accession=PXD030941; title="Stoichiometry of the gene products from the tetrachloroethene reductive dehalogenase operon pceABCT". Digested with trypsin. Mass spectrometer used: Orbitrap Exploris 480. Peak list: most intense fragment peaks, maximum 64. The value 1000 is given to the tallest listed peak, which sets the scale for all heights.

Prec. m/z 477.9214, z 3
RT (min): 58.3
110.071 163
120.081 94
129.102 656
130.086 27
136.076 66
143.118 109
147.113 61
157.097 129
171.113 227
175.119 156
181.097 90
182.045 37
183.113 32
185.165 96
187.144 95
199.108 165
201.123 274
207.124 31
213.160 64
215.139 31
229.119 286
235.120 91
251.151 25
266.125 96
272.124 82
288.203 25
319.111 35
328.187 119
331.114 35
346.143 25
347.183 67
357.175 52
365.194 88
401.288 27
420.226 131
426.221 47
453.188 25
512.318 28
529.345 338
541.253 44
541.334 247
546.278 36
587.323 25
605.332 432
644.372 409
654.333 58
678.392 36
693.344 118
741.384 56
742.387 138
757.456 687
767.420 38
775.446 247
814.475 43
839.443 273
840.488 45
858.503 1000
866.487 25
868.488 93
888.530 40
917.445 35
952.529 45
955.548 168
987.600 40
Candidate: EWHLVILDHNR (fairly confident); or WEHLVILDHNR (doubtful)
Modified residues: none | Chemical formula: C65H98N20O17 | Calculated mass: 1430.7419 Da | Precursor error: +0.3 ppm | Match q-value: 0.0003 | Measured neutral mass: 1430.742 Da | Order taken from the database: E1-H3, H9-N10
Marked peaks, taking the likeliest candidate:
| m/z | ion |
|---|---|
| 110.071 | imm H |
| 175.119 | y1 |
| 654.333 | y5 |
| 426.221 | y3 |
| 541.253 | y4 |
| 767.420 | y6 |
| 866.487 | y7 |
| 453.188 | b3 |